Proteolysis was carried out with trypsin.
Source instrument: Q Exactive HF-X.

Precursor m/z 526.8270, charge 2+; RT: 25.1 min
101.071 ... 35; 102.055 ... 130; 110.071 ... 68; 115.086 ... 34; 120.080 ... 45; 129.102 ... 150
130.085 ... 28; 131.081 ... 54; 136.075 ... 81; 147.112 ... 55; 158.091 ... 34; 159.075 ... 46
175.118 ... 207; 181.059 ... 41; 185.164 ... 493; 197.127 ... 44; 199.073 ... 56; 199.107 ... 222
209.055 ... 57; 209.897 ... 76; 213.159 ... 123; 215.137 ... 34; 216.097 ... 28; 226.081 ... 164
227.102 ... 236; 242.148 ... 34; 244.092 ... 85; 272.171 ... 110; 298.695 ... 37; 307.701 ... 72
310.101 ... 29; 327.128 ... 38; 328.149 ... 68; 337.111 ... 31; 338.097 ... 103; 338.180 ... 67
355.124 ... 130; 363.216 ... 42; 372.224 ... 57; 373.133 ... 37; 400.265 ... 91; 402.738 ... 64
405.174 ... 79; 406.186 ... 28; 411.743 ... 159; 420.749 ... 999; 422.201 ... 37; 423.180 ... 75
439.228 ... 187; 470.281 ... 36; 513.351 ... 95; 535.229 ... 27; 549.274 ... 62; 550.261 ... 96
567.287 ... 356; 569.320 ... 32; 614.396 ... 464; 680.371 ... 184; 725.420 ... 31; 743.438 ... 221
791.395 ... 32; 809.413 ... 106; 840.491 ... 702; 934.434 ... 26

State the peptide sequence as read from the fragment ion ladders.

Precursor m/z = 526.8270, charge = 2+, neutral mass = 1051.639 Da.

y ladder as read from the C-terminus, with water plus a proton (19.018) as the base:
y1 175.118: +156.100 = R
y2 272.171: +97.053 = P
y3 400.265: +128.094 = K
y4 513.351: +113.086 = L/I
y5 614.396: +101.045 = T
y6 743.438: +129.042 = E
y7 840.491: +97.053 = P
From the final y ion to the full peptide (MH+): 212.16 = possibly L/I + V (order not shown)

Together the steps give [212.16]PETLKPR, with each open stretch written as its mass. Read L as L or I.

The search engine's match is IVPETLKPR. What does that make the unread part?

IV weighs 212.152, for the gap of 212.16.
Peptide mass: 1051.639 Da (calculated).

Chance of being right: 99%
Peaks accounted for: 175.118 [y1 +R], 272.171 [y2 +P], 400.265 [y3 +K], 513.351 [y4 +L], 614.396 [y5 +T], 307.701 [y5^2], 743.438 [y6 +E], 372.224 [y6^2], 840.491 [y7 +P], 420.749 [y7^2], 470.281 [y8^2 +V], 213.159 [b2 +IV], 158.091 [y1-17], 298.695 [y5-18^2], 363.216 [y6-18^2], 411.743 [y7-18^2], 185.164 [a2], 197.127 [int VP], 199.107 [int PE-28], 215.137 [int TL], 227.102 [int PE], 328.149 [int PET], 102.055 [immonium E]